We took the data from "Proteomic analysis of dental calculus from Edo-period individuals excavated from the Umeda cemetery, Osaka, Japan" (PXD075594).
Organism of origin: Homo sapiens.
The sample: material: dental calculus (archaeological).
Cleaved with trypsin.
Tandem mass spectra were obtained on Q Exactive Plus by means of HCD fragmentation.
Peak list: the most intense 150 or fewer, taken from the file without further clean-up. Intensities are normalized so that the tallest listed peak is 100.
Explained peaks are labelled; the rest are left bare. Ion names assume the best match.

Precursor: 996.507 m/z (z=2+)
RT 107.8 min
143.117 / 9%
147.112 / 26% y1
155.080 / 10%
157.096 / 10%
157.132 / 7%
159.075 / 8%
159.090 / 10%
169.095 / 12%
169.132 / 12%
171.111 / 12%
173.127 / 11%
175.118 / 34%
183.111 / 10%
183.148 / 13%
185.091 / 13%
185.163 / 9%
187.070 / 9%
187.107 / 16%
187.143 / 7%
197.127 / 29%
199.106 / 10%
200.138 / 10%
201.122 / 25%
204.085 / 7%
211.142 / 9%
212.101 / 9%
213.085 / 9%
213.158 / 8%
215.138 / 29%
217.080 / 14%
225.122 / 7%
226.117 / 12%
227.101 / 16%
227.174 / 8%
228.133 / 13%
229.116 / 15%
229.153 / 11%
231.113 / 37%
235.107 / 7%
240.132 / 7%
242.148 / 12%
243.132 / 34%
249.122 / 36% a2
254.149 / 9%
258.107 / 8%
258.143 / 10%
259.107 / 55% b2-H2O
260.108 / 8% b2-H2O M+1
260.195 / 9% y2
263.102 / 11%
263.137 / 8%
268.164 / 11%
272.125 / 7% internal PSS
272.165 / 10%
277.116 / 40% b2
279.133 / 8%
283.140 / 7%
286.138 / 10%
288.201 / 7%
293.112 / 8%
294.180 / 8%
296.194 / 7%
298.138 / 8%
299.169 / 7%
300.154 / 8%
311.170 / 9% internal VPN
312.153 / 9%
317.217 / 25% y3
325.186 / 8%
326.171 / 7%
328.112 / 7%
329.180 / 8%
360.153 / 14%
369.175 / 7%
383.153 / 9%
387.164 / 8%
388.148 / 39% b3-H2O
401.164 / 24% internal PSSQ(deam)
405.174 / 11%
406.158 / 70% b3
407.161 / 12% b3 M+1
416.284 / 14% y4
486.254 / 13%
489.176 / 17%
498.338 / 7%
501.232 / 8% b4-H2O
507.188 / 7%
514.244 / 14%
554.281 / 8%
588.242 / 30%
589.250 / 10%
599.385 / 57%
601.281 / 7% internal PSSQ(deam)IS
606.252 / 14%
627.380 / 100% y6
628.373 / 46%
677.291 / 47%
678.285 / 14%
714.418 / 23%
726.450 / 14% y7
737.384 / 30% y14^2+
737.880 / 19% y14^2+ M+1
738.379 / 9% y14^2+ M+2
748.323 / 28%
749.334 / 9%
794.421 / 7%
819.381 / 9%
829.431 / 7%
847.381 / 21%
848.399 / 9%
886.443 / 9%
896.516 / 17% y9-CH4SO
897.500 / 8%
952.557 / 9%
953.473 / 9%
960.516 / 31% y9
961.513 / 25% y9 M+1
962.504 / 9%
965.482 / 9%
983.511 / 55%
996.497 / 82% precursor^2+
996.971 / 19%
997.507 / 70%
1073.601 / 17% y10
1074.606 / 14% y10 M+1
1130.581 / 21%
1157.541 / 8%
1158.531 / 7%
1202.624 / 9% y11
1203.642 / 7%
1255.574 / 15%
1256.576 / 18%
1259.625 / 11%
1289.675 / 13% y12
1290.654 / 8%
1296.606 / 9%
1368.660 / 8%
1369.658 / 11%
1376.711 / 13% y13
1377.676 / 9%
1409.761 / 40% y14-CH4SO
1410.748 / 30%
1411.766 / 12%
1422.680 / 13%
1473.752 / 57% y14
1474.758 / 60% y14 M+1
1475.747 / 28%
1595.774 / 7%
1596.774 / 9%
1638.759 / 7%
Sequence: EFQ(deam)LPSSQ(deam)ISM(ox)VPNVGLK (0.99)
Elemental formula: C88H142N20O30S | Theoretical neutral mass: 1990.9921 Da | Bonds covered: 14 of 17 | From protein: Bactericidal permeability-increasing protein (BPI, P17213) | Organism: Homo sapiens | Order taken from the database: E1-F2, S10-M11, P13-N14